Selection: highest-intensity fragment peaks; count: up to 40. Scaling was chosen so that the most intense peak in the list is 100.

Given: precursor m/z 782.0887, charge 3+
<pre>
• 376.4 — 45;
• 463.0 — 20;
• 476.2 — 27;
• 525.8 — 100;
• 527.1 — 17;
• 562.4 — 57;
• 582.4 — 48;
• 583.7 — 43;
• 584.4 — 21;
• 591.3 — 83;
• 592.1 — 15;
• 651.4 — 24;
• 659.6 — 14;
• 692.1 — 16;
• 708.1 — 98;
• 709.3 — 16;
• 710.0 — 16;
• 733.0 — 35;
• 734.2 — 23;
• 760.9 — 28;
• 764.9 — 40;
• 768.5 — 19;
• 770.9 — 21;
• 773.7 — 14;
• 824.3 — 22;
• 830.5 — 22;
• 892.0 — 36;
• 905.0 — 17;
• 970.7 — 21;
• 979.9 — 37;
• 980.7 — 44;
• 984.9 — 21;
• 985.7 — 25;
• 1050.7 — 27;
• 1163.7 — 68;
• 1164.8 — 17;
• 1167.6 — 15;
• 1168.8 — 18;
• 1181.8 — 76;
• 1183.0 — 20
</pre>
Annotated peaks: 376.4 y(1); 562.4 y(2); 824.3 y(4); 1181.8 y(7); 591.3 y(7)^2+; 476.2 b(2); 1050.7 b(7); 525.8 b(7)^2+; 1163.7 b(8); 582.4 b(8)^2+; 760.9 b(11)^2+; 892.0 b(13)^2+; 984.9 b(14)^2+; 1164.8 b(8) M+1; 1183.0 y(7) M+1
Putative peptide: (tmt)-MDM(ox)SIQVIPFIDFWK(tmt) - 65%; or (tmt)-M(ox)DMSIQVIPFIDFWK(tmt) - 35%
Positional isomers that this scan does not fully resolve.
Species: Paratrimastix pyriformis | Measured neutral mass: 2343.244 Da

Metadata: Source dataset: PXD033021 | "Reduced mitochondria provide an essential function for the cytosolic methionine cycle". organism=Paratrimastix pyriformis. Sample conditions: material: cells; tmt channels: differential centrifugation subcellular fractions (LOPIT). The digest was prepared with trypsin. Acquired on Orbitrap Fusion with CID. Fragment m/z values are accurate only to about 0.5.